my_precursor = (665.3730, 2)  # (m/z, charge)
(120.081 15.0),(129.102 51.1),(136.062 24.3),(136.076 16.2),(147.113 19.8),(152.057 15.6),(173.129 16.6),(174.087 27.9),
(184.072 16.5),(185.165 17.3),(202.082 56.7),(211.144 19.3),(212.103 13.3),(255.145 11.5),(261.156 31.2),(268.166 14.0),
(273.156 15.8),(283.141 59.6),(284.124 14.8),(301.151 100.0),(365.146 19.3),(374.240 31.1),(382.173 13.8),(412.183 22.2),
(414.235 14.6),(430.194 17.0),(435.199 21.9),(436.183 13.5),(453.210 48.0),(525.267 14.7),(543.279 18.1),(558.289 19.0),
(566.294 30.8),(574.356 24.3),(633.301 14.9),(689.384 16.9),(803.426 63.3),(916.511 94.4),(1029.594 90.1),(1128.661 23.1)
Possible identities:
  NSVILNN[Deamidated]SILNK (95%)
Modified residues: deamidation on N7
Molecular formula: C57H100N16O20
Precursor mass error: +1.1 ppm
Share of listed intensity explained: 66%
Bonds covered: 9 of 11
Residues the ladder does not order: N1-S2, S8-I9
Fragment matches:
(120.081 15.0) ?,(129.102 51.1) y1-18,(136.062 24.3) ?,(136.076 16.2) ?,(147.113 19.8) y1,(152.057 15.6) ?,(173.129 16.6) ?,(174.087 27.9) a2,
(184.072 16.5) b2-18,(185.165 17.3) ?,(202.082 56.7) b2,(211.144 19.3) ?,(212.103 13.3) ?,(255.145 11.5) ?,(261.156 31.2) y2,(268.166 14.0) ?,
(273.156 15.8) a3,(283.141 59.6) b3-18,(284.124 14.8) b3-17,(301.151 100.0) b3,(365.146 19.3) ?,(374.240 31.1) y3,(382.173 13.8) ?,(412.183 22.2) ?,
(414.235 14.6) b4,(430.194 17.0) internal LNN[Deamidated]S,(435.199 21.9) ?,(436.183 13.5) ?,(453.210 48.0) ?,(525.267 14.7) ?,(543.279 18.1) ?,(558.289 19.0) ?,
(566.294 30.8) ?,(574.356 24.3) y5,(633.301 14.9) ?,(689.384 16.9) y6,(803.426 63.3) y7,(916.511 94.4) y8,(1029.594 90.1) y9,(1128.661 23.1) y10

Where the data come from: The sample under study is from Borreliella burgdorferi. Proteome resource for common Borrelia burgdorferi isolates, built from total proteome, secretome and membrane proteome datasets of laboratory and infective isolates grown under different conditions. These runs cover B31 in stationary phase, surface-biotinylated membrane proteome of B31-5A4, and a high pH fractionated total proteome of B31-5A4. The sample: run type: fraction series; strain: B31-5A4; extract: total proteome, high pH reversed-phase fractionation; fraction: fraction 2.